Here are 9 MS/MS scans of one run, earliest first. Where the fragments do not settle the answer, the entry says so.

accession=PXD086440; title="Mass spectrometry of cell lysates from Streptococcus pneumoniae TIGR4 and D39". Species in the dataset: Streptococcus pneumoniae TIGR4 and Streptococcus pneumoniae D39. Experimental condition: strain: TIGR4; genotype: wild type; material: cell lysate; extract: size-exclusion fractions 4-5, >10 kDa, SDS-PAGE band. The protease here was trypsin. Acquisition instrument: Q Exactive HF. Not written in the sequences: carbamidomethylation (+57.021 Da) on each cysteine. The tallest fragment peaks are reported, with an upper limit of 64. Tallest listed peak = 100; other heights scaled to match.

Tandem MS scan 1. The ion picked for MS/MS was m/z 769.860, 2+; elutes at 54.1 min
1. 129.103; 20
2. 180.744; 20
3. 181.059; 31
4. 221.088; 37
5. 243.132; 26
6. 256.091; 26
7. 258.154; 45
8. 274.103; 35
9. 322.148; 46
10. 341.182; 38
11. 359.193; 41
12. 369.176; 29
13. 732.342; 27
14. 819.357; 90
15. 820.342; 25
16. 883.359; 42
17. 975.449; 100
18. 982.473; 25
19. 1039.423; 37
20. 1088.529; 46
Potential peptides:
1. ESGLLGVSANSSDM[+15.9949]R	toss-up, 60%
Labelled peaks: 256.091: b3-H2O; 258.154: y2-CH4SO; 274.103: b3; 322.148: y2; 369.176: b4-H2O; 819.357: y8-CH4SO; 883.359: y8; 975.449: y10-CH4SO; 1088.529: y11-CH4SO

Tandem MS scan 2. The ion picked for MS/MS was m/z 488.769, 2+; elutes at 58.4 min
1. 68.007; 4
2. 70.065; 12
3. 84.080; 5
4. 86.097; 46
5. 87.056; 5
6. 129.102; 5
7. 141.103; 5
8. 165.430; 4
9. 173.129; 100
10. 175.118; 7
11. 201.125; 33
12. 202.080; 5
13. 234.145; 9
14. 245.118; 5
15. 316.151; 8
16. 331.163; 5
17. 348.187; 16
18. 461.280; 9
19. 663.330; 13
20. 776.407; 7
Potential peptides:
1. SLLSDINSK	near certain, 99%
PTMs: none
Elemental formula: C41H73N11O16
Calculated monoisotopic mass: 975.5237 Da
Labelled peaks: 84.080: immonium K-NH3; 86.097: immonium L/I; 87.056: immonium N; 129.102: y1-H2O; 173.129: a2; 201.125: b2; 234.145: y2; 316.151: int(LSD); 331.163: y3-NH3; 348.187: y3; 461.280: y4; 663.330: y6; 776.407: y7

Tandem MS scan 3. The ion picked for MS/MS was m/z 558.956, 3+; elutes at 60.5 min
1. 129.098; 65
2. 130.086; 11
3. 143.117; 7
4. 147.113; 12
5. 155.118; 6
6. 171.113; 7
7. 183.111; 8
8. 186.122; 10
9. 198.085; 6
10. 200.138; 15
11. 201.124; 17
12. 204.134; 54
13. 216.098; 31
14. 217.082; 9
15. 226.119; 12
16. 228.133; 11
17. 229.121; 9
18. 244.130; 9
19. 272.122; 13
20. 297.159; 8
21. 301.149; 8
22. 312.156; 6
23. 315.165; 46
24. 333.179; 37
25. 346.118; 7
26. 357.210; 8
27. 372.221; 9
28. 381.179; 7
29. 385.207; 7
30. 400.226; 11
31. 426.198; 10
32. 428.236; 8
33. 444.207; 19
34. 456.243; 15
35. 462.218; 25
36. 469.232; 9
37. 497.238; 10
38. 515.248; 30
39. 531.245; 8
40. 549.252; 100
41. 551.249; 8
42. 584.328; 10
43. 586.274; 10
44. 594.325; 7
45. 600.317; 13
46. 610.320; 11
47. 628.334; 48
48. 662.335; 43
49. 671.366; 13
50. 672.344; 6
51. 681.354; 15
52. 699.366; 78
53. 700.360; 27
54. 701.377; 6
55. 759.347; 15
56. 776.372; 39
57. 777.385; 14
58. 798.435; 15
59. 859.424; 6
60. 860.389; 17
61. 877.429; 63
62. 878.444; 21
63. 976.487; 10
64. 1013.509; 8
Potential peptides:
1. DKGVDLAVTNLSEEGK	near certain, 99%
PTMs: none
Elemental formula: C70H119N19O28
Calculated monoisotopic mass: 1673.8472 Da
Labelled peaks: 130.086: y1-NH3; 143.117: int(AV-CO); 147.113: y1; 171.113: int(AV); 183.111: int(VT-H2O); 186.122: y2-H2O; 198.085: int(TN-H2O); 200.138: int(NL-CO); 201.124: int(VT); 204.134: y2; 216.098: int(TN); 217.082: int(SE); 226.119: b2-H2O; 228.133: int(NL); 244.130: b2; 272.122: int(GVD); 301.149: b3; 315.165: y3-H2O; 333.179: y3; 372.221: a4; 385.207: int(GVDL); 400.226: b4; 444.207: y4-H2O; 462.218: y4; 497.238: b5-H2O; 515.248: b5; 531.245: y5-H2O; 549.252: y5; 610.320: b6-H2O; 628.334: b6; 662.335: y6; 681.354: b7-H2O; 699.366: b7; 759.347: y7-NH3; 776.372: y7; 798.435: b8; 859.424: y8-H2O; 860.389: y8-NH3; 877.429: y8; 976.487: y9; 1013.509: b10

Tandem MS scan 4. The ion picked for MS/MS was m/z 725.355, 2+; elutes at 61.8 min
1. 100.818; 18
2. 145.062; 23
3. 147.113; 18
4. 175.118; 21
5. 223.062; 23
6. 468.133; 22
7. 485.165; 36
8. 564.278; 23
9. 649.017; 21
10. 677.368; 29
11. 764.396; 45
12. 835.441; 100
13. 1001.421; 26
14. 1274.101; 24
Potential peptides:
1. SGQDNIASLANTMK	very likely, 90%
PTMs: none
Elemental formula: C58H100N18O23S
Calculated monoisotopic mass: 1448.6929 Da
Labelled peaks: 145.062: b2; 147.113: y1; 485.165: b5-NH3; 564.278: y5; 677.368: y6; 764.396: y7; 835.441: y8

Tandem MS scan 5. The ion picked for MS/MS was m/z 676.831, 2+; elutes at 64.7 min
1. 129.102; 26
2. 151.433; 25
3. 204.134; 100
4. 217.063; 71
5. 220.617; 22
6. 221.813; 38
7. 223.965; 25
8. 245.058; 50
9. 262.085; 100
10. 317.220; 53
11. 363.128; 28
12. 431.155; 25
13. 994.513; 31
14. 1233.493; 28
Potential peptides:
1. M[+15.9949]NTSEVMNIIGK	very likely, 90%
PTMs: oxidation on M1
Elemental formula: C55H97N15O20S2
Calculated monoisotopic mass: 1351.6476 Da
Labelled peaks: 129.102: y1-H2O; 204.134: y2; 245.058: b2-NH3; 262.085: b2; 317.220: y3; 363.128: b3

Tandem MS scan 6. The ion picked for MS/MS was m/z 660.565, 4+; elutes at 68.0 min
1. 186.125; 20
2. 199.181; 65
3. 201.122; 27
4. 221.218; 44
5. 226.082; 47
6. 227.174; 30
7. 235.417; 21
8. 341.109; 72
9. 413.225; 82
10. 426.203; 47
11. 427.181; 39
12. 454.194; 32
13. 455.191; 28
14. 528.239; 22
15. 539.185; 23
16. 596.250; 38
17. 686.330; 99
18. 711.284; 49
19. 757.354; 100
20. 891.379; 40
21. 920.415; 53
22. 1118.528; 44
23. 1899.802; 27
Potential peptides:
1. ENDLLLITADHGNDPTYAGTDHTR	toss-up, 60%
Labelled peaks: 199.181: int(LL-CO); 226.082: b2-H2O; 227.174: int(LL); 341.109: b3-H2O; 413.225: y3; 454.194: b4-H2O; 455.191: int(TDHT); 686.330: y6; 757.354: y7; 920.415: y8; 1118.528: y10

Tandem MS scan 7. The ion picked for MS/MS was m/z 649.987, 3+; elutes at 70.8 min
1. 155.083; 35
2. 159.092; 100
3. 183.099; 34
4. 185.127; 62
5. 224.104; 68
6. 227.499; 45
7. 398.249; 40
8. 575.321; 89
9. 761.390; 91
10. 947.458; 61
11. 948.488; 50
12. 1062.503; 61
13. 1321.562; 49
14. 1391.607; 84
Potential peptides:
1. IGTTALAEEDWADNWKK	very likely, 90%
PTMs: none
Elemental formula: C87H130N22O29
Calculated monoisotopic mass: 1946.9374 Da
Labelled peaks: 159.092: immonium W; 185.127: int(AL); 575.321: y4; 761.390: y6; 947.458: y7; 1062.503: y8; 1391.607: y11

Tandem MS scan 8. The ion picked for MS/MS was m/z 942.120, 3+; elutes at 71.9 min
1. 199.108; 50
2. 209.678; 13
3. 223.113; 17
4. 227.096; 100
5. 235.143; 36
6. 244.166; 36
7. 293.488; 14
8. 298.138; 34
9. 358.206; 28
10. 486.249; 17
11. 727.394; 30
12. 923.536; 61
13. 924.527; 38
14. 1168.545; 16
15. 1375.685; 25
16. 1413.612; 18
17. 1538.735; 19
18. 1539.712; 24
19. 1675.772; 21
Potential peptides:
1. VYPEAGASGGFIHYCEYPVLQQNPK	very likely, 90%
PTMs: only the fixed ones
Elemental formula: C129H186N32O38S
Calculated monoisotopic mass: 2823.3327 Da
Labelled peaks: 235.143: a2; 244.166: y2; 298.138: int(PEA); 358.206: y3; 923.536: y8; 1168.545: y21++; 1375.685: y11; 1538.735: y12; 1675.772: y13

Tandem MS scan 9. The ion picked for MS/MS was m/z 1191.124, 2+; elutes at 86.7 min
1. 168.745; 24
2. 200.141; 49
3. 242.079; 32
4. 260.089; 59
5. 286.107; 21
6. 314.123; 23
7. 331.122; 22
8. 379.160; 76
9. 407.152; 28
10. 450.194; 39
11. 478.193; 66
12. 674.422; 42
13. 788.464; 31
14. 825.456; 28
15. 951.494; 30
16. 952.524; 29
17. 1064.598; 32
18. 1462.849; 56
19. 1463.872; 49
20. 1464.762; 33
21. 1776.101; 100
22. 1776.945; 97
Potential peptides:
1. GSDFAKPTDPTSLLYNGPFLLK	very likely, 90%
PTMs: none
Elemental formula: C111H169N25O33
Calculated monoisotopic mass: 2380.2315 Da
Labelled peaks: 242.079: b3-H2O; 260.089: b3; 379.160: a4; 407.152: b4; 450.194: a5; 478.193: b5; 674.422: y6; 788.464: y7; 952.524: y17++; 1064.598: y9; 1462.849: y13